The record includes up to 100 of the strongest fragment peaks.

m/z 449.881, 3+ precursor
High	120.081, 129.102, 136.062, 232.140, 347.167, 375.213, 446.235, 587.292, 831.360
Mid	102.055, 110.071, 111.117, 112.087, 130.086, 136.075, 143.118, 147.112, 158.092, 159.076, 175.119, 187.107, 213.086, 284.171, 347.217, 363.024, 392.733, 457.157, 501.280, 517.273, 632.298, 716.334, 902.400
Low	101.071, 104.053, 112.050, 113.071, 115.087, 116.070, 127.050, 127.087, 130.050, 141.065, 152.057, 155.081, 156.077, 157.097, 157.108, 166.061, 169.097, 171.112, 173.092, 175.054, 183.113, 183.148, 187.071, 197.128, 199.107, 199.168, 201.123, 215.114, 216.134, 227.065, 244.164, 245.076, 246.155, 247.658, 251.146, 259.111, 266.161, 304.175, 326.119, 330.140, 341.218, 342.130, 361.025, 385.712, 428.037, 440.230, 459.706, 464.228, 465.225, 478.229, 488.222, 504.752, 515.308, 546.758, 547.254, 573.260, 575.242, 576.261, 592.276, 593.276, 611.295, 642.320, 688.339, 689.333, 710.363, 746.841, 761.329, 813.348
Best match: RFAPDEDAVDGR
Confidence: very high
Formula: C56H86N18O21
Calculated monoisotopic mass: 1346.6215 Da
Share of listed intensity explained: 55%
Protein: Uncharacterized protein (CCNA_01520, A0A0H3C9L7)
Organism: Caulobacter vibrioides
Neutral mass: 1346.621 Da
Order not fixed by the main ion series: R1-F2, P4-D5
Interpreted peaks: immonium E at 102.055, immonium R-NH3 at 112.087, immonium F at 120.081, internal AV-CO at 143.118, y(1)-H2O at 157.108, y(1)-NH3 at 158.092, internal DA-CO at 159.076, internal AP at 169.097, internal AV at 171.112, y(1) at 175.119, internal DA at 187.071, internal PD at 213.086, y(2)-NH3 at 215.114, internal DE-H2O at 227.065, y(2) at 232.140, internal DE at 245.076, b(2) at 304.175, y(3)-NH3 at 330.140, internal PDE at 342.130, y(3) at 347.167, a(3) at 347.217, b(3) at 375.213, y(4) at 446.235, internal PDED at 457.157, y(5) at 517.273, b(5) at 587.292, y(6) at 632.298, a(6) at 688.339, b(6) at 716.334, b(7)-H2O at 813.348, b(7) at 831.360, b(8) at 902.400

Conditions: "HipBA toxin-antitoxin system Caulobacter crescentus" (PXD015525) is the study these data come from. The biological material was derived from Caulobacter vibrioides NA1000. Sample details: strain: NA1000; material: cells; genotype: wild type; time: exponential phase; medium: PYE; extract: SCX fraction, IMAC phosphopeptide enrichment. Enzymatic digestion was performed using trypsin. Mass spectrometer: Q Exactive. Fragmentation method: HCD.